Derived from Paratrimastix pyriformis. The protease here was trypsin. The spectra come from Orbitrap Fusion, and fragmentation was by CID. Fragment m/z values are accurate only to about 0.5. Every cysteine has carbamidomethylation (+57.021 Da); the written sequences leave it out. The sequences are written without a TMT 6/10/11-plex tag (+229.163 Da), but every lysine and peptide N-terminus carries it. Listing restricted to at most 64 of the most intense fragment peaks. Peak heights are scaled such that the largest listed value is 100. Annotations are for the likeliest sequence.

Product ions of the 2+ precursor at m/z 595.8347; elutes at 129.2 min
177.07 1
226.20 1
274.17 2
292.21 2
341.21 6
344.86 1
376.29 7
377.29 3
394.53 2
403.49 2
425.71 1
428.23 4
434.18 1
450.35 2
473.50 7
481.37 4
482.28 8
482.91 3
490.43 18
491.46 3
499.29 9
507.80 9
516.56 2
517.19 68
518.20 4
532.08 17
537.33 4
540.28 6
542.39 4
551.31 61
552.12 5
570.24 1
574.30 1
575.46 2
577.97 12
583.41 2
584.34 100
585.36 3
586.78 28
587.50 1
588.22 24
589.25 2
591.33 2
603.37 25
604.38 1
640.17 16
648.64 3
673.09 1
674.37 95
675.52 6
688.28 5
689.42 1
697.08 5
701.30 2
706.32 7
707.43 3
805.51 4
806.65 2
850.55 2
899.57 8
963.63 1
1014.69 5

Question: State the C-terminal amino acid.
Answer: Alanine (A).

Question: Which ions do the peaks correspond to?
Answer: {"177.07": "y2", "292.21": "y3", "490.43": "b2", "491.46": "b2 iso1", "517.19": "y5", "518.20": "y5 iso1", "575.46": "a3", "586.78": "p-H2O++", "588.22": "y6", "589.25": "y6 iso1", "603.37": "b3", "604.38": "b3 iso1", "674.37": "b4", "675.52": "b4 iso1", "701.30": "y7", "899.57": "b6", "1014.69": "b7"}

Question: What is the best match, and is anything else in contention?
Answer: FLLAPQDSA (prob. 0.99)

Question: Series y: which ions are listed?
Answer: y2, y3, y5, y6 and y7.

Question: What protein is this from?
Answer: Aspartate aminotransferase (PAPYR_10342, A0ABQ8U9X9), residues 406 to 414.

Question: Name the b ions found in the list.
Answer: b2, b3, b4, b6 and b7.

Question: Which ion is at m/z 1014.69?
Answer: The peak at m/z 1014.69 is assigned to b7, which represents the first 7 residues (FLLAPQD), charge 1+.